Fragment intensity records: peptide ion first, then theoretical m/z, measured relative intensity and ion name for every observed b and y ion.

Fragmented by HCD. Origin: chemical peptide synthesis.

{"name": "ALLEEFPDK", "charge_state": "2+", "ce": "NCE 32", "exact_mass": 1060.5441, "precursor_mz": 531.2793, "mzs": [147.113,185.128,298.213,359.193,439.219,506.261,635.304,764.346,877.430], "intensities": [0.09,0.58,0.07,0.89,0.10,0.34,0.34,0.74,1.00], "annotation": ["y1","b2","b3","y3","y7^2","y4","y5","y6","y7"]}

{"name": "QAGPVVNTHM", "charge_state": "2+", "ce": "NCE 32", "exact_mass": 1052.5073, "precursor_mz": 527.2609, "mzs": [150.058,200.103,257.124,287.117,388.165,399.202,427.713,452.735,463.232,502.208,601.276,666.357,700.345,797.397,854.419,925.456], "intensities": [0.09,0.30,0.08,0.61,0.26,0.37,0.09,0.08,0.03,0.62,1.00,0.03,0.33,0.30,0.58,0.11], "annotation": ["y1","b2","b3","y2","y3","y7^2","y8^2","b9^2","y9^2","y4","y5","b7","y6","y7","y8","y9"]}

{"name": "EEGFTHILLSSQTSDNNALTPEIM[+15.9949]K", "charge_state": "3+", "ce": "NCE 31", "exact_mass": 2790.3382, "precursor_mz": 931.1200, "mzs": [147.113,259.092,294.148,407.232,424.233,536.275,633.328,701.289,734.375,789.377,814.373,847.459,918.496,927.457,972.950,1032.539,1040.541,1046.036,1127.573,1146.582,1214.605,1261.609,1331.655,1342.664,1348.641,1443.711], "intensities": [0.10,0.05,0.31,0.21,0.02,0.04,1.00,0.21,0.43,0.02,0.31,0.24,0.13,0.28,0.02,0.06,0.22,0.04,0.10,0.04,0.04,0.04,0.03,0.03,0.05,0.02], "annotation": ["y1","b2","y2","y3","y7^2","y4","y5","b6","y6","y14^2","b7","y7","y8","b8","b18^2","y9","b9","y19^2","b10","y10","b11","y11","y24^2","b12","y12","b13"]}